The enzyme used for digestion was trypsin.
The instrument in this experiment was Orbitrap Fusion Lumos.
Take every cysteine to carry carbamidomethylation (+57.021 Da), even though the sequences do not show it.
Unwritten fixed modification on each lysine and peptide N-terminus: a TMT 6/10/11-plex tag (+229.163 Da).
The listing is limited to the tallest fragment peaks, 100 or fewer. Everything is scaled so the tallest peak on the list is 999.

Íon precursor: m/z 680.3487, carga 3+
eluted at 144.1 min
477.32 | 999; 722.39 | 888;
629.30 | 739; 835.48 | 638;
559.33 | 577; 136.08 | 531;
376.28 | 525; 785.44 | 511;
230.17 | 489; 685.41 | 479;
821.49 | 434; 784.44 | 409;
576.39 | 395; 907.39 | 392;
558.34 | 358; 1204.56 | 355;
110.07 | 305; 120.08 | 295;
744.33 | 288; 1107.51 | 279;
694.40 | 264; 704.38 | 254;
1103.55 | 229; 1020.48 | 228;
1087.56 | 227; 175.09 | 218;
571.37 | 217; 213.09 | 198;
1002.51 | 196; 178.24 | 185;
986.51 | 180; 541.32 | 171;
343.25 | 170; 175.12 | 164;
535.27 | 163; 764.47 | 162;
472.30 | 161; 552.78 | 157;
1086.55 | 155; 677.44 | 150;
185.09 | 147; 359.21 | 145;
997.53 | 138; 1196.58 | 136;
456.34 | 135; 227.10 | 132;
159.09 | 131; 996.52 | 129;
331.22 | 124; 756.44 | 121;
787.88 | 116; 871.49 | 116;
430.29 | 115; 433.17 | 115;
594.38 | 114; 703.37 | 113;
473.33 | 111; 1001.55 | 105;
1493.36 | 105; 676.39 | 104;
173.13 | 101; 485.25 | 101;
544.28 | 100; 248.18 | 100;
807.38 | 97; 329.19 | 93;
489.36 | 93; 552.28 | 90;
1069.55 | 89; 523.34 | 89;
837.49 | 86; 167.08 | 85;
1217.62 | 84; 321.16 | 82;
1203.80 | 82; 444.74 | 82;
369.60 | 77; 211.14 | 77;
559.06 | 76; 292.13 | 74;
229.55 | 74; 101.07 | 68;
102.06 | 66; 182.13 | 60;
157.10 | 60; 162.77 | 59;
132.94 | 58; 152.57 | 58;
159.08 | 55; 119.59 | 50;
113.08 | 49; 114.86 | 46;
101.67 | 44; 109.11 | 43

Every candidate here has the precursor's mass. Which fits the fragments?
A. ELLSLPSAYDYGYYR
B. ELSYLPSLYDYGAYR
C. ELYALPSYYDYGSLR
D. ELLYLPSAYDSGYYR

The answer is B, ELSYLPSLYDYGAYR. Totals of matched b and y ions: 3 for A, 11 for B, 3 for C and 3 for D.

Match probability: 0.99
Marked peaks:
722.39,b4
629.30,y5
835.48,b5
136.08,Y immonium
230.17,intact tag
907.39,y7
1204.56,y10
744.33,y6
1107.51,y9
694.40,a4
704.38,b4-H2O
1020.48,y8
541.32,b3-H2O
175.12,y1
472.30,b2
359.21,b1
331.22,a1
1001.55,b7-H2O
321.16,y2-NH3
292.13,internal-YGA
102.06,E immonium